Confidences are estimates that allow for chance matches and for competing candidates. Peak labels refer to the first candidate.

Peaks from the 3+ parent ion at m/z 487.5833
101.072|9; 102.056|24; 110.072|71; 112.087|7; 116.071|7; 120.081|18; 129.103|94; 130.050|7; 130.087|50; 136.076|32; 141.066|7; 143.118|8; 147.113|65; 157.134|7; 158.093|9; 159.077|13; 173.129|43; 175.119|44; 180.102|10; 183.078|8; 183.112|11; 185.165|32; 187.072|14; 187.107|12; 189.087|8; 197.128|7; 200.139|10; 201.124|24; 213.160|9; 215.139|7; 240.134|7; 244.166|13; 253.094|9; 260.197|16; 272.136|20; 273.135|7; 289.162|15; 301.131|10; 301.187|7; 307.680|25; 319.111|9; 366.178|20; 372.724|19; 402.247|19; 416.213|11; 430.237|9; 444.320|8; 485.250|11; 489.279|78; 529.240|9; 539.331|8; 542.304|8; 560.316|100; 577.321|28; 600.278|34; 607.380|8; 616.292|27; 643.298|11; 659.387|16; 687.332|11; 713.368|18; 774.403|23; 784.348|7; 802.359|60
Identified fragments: y1 +R at 175.119, y2 +N at 289.162, y3 +L at 402.247, y4 +S at 489.279, y5 +A at 560.316, y6 +V at 659.387, b2 +KA at 200.139, b3 +T at 301.187, b4 +D at 416.213, b6 +AE at 616.292, b7 +A at 687.332, b8 +D at 802.359, y1-NH3 at 158.093, y2-NH3 at 272.136, y5-H2O at 542.304, b2-NH3 at 183.112, b8-H2O at 784.348, imm. E at 102.056, imm. R-NH3 at 112.087
Candidate: KATDAEADVASLNR
Est. probability: 0.99
Mods: none | Elemental formula: C59H101N19O24 | Error: +0.9 ppm | Backbone bonds with an ion: 11 of 13 | Precursor neutral mass: 1459.728 Da | Residues whose order the peaks leave open: K1-A2, A5-E6

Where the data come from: Species: Homo sapiens. Conditions of this sample: material: cells; health: clear cell renal cell carcinoma; treatment: anti-PAX8 pull-down. The proteins underwent trypsin digestion. MS/MS on Q Exactive, fragmentation by HCD.